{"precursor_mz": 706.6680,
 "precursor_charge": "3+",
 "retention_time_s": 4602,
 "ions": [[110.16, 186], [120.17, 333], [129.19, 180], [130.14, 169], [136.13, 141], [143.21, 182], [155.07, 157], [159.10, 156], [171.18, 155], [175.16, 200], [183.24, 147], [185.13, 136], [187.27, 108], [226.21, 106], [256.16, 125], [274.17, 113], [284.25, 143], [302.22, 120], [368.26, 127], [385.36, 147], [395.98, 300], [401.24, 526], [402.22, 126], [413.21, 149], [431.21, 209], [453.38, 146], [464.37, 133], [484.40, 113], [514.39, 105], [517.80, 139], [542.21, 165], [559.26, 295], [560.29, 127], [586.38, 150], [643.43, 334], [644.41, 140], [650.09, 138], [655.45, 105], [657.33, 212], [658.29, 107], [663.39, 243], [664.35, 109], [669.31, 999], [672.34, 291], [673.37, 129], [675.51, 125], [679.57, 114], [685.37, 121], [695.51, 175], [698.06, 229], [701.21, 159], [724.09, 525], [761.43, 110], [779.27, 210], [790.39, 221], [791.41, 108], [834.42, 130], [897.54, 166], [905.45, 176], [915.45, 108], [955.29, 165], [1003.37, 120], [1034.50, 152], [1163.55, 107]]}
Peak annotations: 120.17 imm F; 159.10 imm W; 175.16 y1; 183.24 a2; 395.98 y6++; 401.24 y3; 402.22 y3 iso1; 453.38 y7++; 517.80 y8++; 586.38 y4; 643.43 y5; 644.41 y5 iso1; 669.31 y16+++; 672.34 b6; 673.37 b6 iso1; 675.51 y10++; 724.09 y11++; 790.39 y6; 791.41 y6 iso1; 905.45 y7; 1034.50 y8; 1163.55 y9
Call: IPGFEQPWEEDFGK[Carbamidomethyl]PER
P(correct): 90%
Close rivals: -
Formula: C97H136N24O30
Bond coverage: 11 of 16
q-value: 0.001
Residues whose order the peaks leave open: P2-Q6, P15-E16

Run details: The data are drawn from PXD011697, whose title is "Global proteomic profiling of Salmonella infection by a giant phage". Conditions of this sample: organism: Salmonella enterica serovar Typhimurium; material: cells; medium: M9CA medium with glucose. Protein cleavage by trypsin. What were the spectra measured on? Orbitrap Fusion Lumos. MS2 resolution: low (0.5 m/z tolerance).